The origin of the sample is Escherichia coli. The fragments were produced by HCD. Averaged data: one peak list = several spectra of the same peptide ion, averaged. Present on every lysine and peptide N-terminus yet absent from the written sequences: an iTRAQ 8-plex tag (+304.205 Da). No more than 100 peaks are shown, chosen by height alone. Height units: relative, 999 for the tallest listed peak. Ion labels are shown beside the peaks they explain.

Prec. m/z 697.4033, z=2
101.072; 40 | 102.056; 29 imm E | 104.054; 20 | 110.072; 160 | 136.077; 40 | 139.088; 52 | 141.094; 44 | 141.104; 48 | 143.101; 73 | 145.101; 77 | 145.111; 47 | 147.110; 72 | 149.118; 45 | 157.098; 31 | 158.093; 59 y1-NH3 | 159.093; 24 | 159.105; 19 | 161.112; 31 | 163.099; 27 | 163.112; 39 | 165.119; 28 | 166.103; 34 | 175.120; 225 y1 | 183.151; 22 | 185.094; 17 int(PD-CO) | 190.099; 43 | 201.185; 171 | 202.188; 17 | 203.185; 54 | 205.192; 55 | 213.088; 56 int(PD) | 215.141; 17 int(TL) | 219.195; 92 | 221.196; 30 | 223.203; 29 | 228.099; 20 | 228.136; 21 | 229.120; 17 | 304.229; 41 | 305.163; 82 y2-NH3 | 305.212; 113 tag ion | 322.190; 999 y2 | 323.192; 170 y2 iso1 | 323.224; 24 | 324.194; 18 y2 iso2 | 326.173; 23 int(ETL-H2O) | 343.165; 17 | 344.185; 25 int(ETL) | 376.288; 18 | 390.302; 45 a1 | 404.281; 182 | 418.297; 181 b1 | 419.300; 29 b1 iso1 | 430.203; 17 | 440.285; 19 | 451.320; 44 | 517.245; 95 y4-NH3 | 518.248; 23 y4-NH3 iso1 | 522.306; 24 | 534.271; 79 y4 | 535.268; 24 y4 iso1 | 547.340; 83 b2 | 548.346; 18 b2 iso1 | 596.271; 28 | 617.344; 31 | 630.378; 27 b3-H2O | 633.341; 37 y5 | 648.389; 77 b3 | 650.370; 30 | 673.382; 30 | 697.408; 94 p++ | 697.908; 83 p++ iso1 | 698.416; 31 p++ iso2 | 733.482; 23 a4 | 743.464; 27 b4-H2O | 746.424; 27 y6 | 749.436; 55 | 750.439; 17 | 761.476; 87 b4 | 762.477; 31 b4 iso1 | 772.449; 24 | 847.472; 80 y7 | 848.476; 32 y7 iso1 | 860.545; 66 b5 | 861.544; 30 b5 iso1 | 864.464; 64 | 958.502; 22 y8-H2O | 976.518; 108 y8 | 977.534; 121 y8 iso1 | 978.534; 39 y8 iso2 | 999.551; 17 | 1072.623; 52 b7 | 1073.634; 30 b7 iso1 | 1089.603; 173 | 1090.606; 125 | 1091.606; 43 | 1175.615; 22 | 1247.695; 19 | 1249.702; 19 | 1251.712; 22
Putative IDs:
  IETLVPDFR (firm)
Formula: C57[13C]7H104N15[15N]O18
Calculated monoisotopic mass: 1392.7920 Da
Matched intensity: 57%
Cleavages seen: 7 of 8
Protein match: Lipoyl synthase (lipA, P60716)
Residues whose order the peaks leave open: P6-D7